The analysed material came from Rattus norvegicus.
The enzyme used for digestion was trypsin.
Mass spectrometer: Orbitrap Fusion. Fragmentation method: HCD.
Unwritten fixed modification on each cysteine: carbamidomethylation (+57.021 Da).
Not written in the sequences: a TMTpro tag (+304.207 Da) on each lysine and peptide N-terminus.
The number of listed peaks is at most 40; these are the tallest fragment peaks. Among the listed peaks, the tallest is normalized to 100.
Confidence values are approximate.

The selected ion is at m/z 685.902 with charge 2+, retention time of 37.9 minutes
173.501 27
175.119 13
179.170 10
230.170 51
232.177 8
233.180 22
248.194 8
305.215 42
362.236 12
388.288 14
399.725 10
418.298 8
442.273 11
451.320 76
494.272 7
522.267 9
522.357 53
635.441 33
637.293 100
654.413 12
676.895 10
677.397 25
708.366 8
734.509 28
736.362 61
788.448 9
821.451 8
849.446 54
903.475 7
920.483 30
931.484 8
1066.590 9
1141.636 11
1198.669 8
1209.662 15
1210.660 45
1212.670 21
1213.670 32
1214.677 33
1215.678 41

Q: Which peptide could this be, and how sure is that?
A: GCDVLAK
Match confidence: almost certain

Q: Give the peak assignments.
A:
mz,ion
451.320,y1
522.357,y2
635.441,y3
734.509,y4
362.236,b1
522.267,b2
637.293,b3
736.362,b4
849.446,b5
920.483,b6
494.272,a2
708.366,a4
821.451,a5
676.895,precursor-H2O++
305.215,intact tag

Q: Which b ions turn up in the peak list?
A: b1, b2, b3, b4, b5 and b6.

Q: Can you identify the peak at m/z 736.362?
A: The peak at m/z 736.362 is assigned to b4, which represents the first 4 residues (GCDV), charge 1+.

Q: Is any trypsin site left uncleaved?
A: No site was missed.